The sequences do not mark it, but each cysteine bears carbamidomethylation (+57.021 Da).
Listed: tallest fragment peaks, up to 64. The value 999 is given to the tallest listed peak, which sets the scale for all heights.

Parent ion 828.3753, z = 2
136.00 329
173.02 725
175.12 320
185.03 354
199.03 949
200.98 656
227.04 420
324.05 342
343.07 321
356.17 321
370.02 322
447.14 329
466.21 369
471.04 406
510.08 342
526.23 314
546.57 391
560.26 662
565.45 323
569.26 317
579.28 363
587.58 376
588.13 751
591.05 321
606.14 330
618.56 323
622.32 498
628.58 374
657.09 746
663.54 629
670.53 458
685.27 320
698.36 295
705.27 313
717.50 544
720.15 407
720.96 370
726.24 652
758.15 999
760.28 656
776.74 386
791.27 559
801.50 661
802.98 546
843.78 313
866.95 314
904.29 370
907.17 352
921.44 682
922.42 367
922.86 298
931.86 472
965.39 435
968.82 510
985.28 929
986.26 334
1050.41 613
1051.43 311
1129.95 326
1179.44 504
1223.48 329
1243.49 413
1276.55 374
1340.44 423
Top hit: SIDPEEGAMM(ox)LGYAR - fair or SIDPEEGAM(ox)MLGYAR - speculative
Same sequence; the site is what is uncertain.
Source protein: NAD(P) transhydrogenase subunit beta (Tery_4703, Q10VQ8)
Species: Trichodesmium erythraeum
Observed mass: 1654.736 Da
Labelled peaks for the first candidate:
m/z 136.00: imm. Y
m/z 173.02: a2
m/z 175.12: y1
m/z 200.98: b2
m/z 466.21: y4
m/z 579.28: y5
m/z 622.32: y11(2+)
m/z 726.24: y6
m/z 985.28: y9
m/z 986.26: y9 iso1
m/z 1243.49: y11
m/z 1340.44: y12

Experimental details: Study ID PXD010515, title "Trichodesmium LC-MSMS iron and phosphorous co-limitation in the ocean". Sample source (organism): Trichodesmium erythraeum IMS101. Experimental condition: strain: IMS101. Proteins were digested with trypsin. Spectra were acquired on Orbitrap Fusion. Fragment masses are of low resolution, good to about 0.5 m/z.